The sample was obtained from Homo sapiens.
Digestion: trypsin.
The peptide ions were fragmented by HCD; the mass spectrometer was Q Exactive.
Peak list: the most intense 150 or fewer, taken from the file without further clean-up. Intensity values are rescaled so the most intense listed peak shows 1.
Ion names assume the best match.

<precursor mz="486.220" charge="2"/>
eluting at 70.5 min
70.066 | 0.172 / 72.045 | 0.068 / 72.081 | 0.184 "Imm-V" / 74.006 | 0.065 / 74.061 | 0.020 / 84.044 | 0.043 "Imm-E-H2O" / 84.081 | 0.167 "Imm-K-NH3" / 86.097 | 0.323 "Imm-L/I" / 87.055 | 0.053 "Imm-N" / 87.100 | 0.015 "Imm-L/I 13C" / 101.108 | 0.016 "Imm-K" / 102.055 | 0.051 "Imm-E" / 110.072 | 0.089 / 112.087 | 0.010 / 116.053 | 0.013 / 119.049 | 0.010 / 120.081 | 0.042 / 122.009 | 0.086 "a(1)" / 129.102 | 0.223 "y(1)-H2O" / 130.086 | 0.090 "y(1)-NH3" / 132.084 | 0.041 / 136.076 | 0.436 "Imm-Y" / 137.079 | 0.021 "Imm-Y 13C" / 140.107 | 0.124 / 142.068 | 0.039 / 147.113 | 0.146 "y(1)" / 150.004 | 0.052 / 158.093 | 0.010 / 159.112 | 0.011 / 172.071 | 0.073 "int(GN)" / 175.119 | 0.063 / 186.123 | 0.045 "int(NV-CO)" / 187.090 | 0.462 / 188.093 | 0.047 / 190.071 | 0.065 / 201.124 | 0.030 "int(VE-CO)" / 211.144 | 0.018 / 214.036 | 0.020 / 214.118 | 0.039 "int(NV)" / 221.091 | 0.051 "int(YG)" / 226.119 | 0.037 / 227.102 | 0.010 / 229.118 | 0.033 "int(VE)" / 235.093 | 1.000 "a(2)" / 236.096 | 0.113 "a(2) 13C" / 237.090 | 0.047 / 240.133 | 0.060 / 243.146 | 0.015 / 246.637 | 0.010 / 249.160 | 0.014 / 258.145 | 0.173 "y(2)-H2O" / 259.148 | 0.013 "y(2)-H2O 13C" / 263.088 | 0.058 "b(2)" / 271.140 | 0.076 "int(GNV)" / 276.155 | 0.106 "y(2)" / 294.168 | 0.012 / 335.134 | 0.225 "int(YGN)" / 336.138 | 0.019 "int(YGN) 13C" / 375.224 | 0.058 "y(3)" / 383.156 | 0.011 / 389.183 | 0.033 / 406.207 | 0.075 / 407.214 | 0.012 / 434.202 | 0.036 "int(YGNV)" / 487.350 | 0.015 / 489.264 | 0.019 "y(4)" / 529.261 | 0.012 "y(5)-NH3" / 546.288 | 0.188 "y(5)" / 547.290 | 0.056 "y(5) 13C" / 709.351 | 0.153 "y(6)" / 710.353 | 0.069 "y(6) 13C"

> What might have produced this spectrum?
C[Methylthio]LYGNVEK (confidence 99%)

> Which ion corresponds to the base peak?
m/z 235.093 is due to a(2), that is, the first 2 residues (CL), charge 1+, minus CO.

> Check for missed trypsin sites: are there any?
No missed cleavages.